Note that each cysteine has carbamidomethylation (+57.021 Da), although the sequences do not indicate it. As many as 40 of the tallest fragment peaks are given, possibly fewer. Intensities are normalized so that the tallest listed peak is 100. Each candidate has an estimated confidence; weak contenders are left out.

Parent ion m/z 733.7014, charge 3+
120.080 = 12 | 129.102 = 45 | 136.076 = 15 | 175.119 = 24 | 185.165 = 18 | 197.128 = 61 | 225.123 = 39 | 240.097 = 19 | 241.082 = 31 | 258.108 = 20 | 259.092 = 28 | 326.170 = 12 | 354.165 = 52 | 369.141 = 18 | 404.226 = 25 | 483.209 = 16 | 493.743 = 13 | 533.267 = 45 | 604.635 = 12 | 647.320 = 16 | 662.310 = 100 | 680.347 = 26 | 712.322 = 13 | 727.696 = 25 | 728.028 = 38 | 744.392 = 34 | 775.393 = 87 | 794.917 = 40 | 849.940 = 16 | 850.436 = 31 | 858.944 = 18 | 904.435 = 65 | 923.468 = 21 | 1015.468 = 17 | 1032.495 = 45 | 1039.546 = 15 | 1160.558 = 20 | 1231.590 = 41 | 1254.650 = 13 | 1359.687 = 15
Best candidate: [Gln->pyro-Glu]-QIEEQTKKAQQELEEQTR [secure, 99%]
Elemental formula: C91H151N27O36 | Monoisotopic mass: 2198.0815 Da | Explained intensity: 85% | Source protein: Moesin (MSN, P26038) | Protein positions: 353-370 | Protein's organism: Homo sapiens | Neutral mass: 2198.082 Da | Stretches of unproven order: Q1-I2, Q16-T17
Peaks accounted for:
120.080 = 12 <?> | 129.102 = 45 <?> | 136.076 = 15 <?> | 175.119 = 24 <y1+> | 185.165 = 18 <?> | 197.128 = 61 <a2+> | 225.123 = 39 <b2+> | 240.097 = 19 <int. EQ-H2O> | 241.082 = 31 <int. EE-H2O> | 258.108 = 20 <int. EQ> | 259.092 = 28 <int. EE> | 326.170 = 12 <a3+> | 354.165 = 52 <b3+> | 369.141 = 18 <?> | 404.226 = 25 <y3+> | 483.209 = 16 <b4+> | 493.743 = 13 <?> | 533.267 = 45 <y4+> | 604.635 = 12 <?> | 647.320 = 16 <?> | 662.310 = 100 <y5+> | 680.347 = 26 <y11++> | 712.322 = 13 <?> | 727.696 = 25 <prec-H2O+++> | 728.028 = 38 <prec-NH3+++> | 744.392 = 34 <y12++> | 775.393 = 87 <y6+> | 794.917 = 40 <y13++> | 849.940 = 16 <y14-H2O++> | 850.436 = 31 <y14-NH3++> | 858.944 = 18 <y14++> | 904.435 = 65 <y7+> | 923.468 = 21 <y15++> | 1015.468 = 17 <y8-NH3+> | 1032.495 = 45 <y8+> | 1039.546 = 15 <b9+> | 1160.558 = 20 <y9+> | 1231.590 = 41 <y10+> | 1254.650 = 13 <?> | 1359.687 = 15 <y11+>

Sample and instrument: The specimen is from Homo sapiens. Experimental condition: clinical group: histologically normal; time: adult; material: natural killer cells; extract: basic reversed-phase peptide fractionation; method: basic reversed-phase fractionation, LTQ Orbitrap Elite; fraction: 19. Enzyme used for proteolysis: trypsin. Fragmentation mode: HCD.